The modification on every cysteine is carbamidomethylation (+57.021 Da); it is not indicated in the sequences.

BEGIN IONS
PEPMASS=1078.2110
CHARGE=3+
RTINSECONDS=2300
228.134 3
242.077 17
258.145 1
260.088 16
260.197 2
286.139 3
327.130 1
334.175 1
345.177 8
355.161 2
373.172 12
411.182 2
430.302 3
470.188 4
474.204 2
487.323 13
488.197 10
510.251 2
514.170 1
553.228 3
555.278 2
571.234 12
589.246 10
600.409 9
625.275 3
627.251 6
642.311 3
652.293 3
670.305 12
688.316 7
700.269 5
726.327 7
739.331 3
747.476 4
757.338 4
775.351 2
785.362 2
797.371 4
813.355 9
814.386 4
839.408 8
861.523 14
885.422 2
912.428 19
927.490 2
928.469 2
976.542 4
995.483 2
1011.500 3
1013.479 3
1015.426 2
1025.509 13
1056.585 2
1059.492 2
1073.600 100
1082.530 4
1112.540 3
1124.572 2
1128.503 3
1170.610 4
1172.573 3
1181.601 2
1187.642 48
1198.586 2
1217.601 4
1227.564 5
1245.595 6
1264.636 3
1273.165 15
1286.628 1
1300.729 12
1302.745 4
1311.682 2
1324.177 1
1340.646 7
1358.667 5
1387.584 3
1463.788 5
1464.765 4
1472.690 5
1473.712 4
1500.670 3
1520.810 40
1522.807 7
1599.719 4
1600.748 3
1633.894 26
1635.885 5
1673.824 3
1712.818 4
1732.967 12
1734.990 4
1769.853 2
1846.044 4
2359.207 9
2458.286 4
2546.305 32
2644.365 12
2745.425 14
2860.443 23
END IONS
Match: DSGLDTVSVTDCHIVLGYLNPDNFLGGLIK (99%)
PTMs: only the fixed ones
Monoisotopic mass: 3231.6122 Da
Precursor error: -0.3 ppm
Matched intensity: 69%
Backbone bonds with an ion: 22 of 29
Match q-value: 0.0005
Observed mass: 3231.611 Da
Annotation: 228.134 = LN internal, 242.077 = b3-H2O, 258.145 = SGL internal, 260.088 = b3, 260.197 = y2, 286.139 = GLD internal, 327.130 = NPD internal, 334.175 = LGY internal, 345.177 = a4, 355.161 = b4-H2O, 373.172 = b4, 411.182 = CHI internal, 430.302 = y4, 470.188 = b5-H2O, 487.323 = y5, 488.197 = b5, 510.251 = CHIV internal, 514.170 = TDCH internal, 571.234 = b6-H2O, 589.246 = b6, 600.409 = y6, 670.305 = b7-H2O, 688.316 = b7, 747.476 = y7, 757.338 = b8-H2O, 775.351 = b8, 861.523 = y8, 885.422 = b17(2+), 976.542 = y9, 1073.600 = y10, 1170.610 = y11-NH3, 1187.642 = y11, 1264.636 = y23-NH3(2+), 1273.165 = y23(2+), 1300.729 = y12, 1387.584 = b13, 1463.788 = y13, 1500.670 = b14, 1520.810 = y14, 1599.719 = b15, 1633.894 = y15, 1712.818 = b16, 1732.967 = y16, 1769.853 = b17, 1846.044 = y17, 2359.207 = y21, 2458.286 = y22, 2644.365 = y24, 2745.425 = y25, 2860.443 = y26

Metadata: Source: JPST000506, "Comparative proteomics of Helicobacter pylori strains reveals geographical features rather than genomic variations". Recorded for this sample: organism: Helicobacter pylori. Proteins were subjected to digestion with trypsin.